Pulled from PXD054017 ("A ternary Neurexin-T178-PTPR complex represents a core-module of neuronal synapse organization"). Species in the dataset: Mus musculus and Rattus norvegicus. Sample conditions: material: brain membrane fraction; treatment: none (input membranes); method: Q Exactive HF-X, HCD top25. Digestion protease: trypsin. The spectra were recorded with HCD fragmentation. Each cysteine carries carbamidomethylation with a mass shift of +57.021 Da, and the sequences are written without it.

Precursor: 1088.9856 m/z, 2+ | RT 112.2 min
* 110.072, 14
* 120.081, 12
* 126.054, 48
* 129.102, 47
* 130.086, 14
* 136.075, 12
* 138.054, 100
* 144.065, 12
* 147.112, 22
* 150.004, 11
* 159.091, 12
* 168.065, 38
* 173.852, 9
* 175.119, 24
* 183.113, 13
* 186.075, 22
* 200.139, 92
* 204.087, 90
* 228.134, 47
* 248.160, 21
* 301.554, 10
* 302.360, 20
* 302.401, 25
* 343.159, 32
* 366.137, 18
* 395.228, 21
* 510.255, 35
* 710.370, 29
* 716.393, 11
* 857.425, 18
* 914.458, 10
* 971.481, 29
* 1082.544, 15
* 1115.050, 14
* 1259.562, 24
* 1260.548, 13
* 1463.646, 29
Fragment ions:
* 147.11 = y1 +K
* 248.16 = y2 +T
* 395.23 = y3 +F
* 510.26 = y4 +D
* 710.37 = y6 +SI
* 914.46 = y8 +GF
* 971.48 = y9 +G
* 1259.56 = y11 +CQ
* 1463.65 = y13 +GF
* 228.13 = b2 +NI
* 343.16 = b3 +D
* 129.10 = y1-H2O
* 130.09 = y1-NH3
* 200.14 = a2
* 120.08 = F immonium
* 1260.55 = y11+i
Peptide: NIDADGQGFCQGGFSIDFTK, probability 99%
PTMs: only the fixed ones
Precursor mass error: +1.6 ppm
Cleavages seen: 11 of 19
Stretches of unproven order: N1-I2, A4-Q7, G8-F9, C10-Q11, G13-F14, S15-I16